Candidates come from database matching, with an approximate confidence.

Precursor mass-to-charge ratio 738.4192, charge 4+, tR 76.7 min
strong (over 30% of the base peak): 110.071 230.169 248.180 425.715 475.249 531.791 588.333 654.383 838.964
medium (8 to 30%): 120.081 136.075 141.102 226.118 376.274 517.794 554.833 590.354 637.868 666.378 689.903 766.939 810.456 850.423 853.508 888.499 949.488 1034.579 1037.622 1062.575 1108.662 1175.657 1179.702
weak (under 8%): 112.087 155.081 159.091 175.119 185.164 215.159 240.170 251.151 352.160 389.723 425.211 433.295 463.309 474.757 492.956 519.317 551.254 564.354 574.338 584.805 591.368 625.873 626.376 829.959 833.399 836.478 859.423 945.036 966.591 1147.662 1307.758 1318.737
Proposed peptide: [TMT6plex]-RDAYDVLIVGSGPAGAAAAIYSARK[TMT6plex] (prob. 0.99)
Modified residues: a TMT 6/10/11-plex tag on the N-terminus and a TMT 6/10/11-plex tag on K25
Formula: C126[13C]8H218N34[15N]2O38
Theoretical neutral mass: 2949.6442 Da
Mass error: +1.2 ppm
Intensity explained: 77%
Cleavages seen: 17 of 24
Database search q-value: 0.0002
Residues the ladder does not order: R1-D2, A3-D5, G12-P13, Y21-R24
Fragment ions:
imm R-NH3: 112.087
imm Y: 136.075
GP internal: 155.081
GPA internal: 226.118
whole tag: 230.169
b2++: 251.151
y1+: 376.274
b5++: 425.715
b6++: 475.249
y7++: 519.317
b7++: 531.791
y8++: 554.833
b8++: 588.333
y9++: 590.354
y10++: 625.873
y10++ 13C: 626.376
b9++: 637.868
y11++: 654.383
b10++: 666.378
y12++: 689.903
y14++: 766.939
y15++: 810.456
y16-H2O++: 829.959
b5-NH3+: 833.399
y5-NH3+: 836.478
y16++: 838.964
b5+: 850.423
y5+: 853.508
y17++: 888.499
y18++: 945.036
b6+: 949.488
y6+: 966.591
a7+: 1034.579
y7+: 1037.622
b7+: 1062.575
y8+: 1108.662
a8+: 1147.662
b8+: 1175.657
y9+: 1179.702
y11+: 1307.758

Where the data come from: Protease: trypsin.